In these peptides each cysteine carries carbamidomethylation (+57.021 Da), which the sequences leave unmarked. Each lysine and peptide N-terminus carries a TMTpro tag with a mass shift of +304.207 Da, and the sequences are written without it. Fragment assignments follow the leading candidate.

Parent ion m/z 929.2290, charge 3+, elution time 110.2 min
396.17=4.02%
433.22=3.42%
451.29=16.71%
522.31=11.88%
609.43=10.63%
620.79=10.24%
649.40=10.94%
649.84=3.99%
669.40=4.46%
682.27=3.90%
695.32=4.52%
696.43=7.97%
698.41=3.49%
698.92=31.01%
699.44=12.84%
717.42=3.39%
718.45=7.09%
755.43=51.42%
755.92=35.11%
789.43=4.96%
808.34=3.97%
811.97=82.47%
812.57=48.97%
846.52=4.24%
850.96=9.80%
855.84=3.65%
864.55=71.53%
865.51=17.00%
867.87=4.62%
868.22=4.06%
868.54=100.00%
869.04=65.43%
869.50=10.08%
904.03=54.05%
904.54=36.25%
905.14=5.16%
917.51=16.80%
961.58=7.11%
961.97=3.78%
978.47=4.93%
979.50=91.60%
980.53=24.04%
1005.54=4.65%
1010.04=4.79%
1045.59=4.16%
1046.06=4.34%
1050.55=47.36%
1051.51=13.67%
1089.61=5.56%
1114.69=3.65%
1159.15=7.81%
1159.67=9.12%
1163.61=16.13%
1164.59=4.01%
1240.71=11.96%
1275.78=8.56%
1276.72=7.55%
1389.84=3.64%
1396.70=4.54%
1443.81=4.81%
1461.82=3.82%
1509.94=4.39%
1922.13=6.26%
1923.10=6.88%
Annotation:
| m/z | ion |
|---|---|
| 433.22 | b2 |
| 451.29 | y1 |
| 522.31 | y2 |
| 609.43 | y3 |
| 620.79 | b10++ |
| 649.40 | b11++ |
| 695.32 | y11++ |
| 696.43 | y4 |
| 698.92 | b12++ |
| 718.45 | b5 |
| 755.43 | b13++ |
| 789.43 | b6 |
| 811.97 | b14++ |
| 846.52 | y6-H2O |
| 864.55 | y6 |
| 865.51 | y6 isotope |
| 868.54 | b15++ |
| 904.03 | b16++ |
| 917.51 | b7 |
| 979.50 | y7 |
| 980.53 | y7 isotope |
| 1010.04 | b18++ |
| 1046.06 | b19++ |
| 1050.55 | y8 |
| 1051.51 | y8 isotope |
| 1089.61 | b20++ |
| 1159.15 | b22-H2O++ |
| 1163.61 | y9 |
| 1164.59 | y9 isotope |
| 1240.71 | b10 |
| 1389.84 | y11 |
| 1396.70 | b12 |
| 1509.94 | b13 |
| 1922.13 | b17 |
| 1923.10 | b17 isotope |
Hits:
1) GAATLAQPLIGVLLIADPASSAK (confidence 99%)
Elemental formula: C114[13C]14H219N27[15N]4O36
Calculated mass: 2784.6610 Da
Mass error: +1.5 ppm
Intensity explained: 70%
Bonds covered: 17 of 22
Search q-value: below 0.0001
Protein: Uncharacterized protein (KY5_4675, A0A291QE07)
Residues: 180-202

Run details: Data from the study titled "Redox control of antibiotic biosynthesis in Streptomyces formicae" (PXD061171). The sample comes from Streptomyces formicae. Conditions of this sample: material: whole-cell biomass; medium: SFM agar; time: 5 days growth. The digesting enzyme was trypsin. Fragment spectra were generated by CID and measured on Orbitrap Eclipse. Low-resolution MS/MS; allow 0.5 m/z on fragment masses.